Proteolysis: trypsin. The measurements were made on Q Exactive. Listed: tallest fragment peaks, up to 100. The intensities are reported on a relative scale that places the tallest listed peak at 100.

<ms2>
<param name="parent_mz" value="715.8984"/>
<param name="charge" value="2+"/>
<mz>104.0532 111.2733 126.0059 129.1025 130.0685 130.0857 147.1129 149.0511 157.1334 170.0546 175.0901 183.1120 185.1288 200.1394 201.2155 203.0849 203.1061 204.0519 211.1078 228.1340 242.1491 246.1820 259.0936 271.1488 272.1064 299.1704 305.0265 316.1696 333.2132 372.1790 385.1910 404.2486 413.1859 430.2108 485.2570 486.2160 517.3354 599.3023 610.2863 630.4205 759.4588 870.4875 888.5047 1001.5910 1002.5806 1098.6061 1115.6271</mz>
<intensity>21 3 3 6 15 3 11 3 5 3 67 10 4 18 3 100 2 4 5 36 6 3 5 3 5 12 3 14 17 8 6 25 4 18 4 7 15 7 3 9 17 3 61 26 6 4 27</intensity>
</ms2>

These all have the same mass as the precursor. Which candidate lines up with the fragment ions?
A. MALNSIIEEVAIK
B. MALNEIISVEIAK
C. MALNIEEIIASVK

C fits best. b and y ions matched: 6 for A, 7 for B and 13 for C.

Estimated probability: 99%
Marked peaks: 104.0532: imm(M) | 129.1025: y_1-H2O | 130.0857: y_1-NH3 | 147.1129: y_1 | 157.1334: int(AL-CO) | 175.0901: a_2 | 185.1288: int(AL) | 200.1394: int(LN-CO) | 203.0849: b_2 | 228.1340: int(LN) | 246.1820: y_2 | 259.0936: int(EE) | 299.1704: int(ALN) | 316.1696: b_3 | 333.2132: y_3 | 372.1790: int(IEE) | 404.2486: y_4 | 413.1859: b_4-NH3 | 430.2108: b_4 | 486.2160: int(NIEE) | 517.3354: y_5 | 630.4205: y_6 | 759.4588: y_7 | 870.4875: y_8-H2O | 888.5047: y_8 | 1001.5910: y_9 | 1115.6271: y_10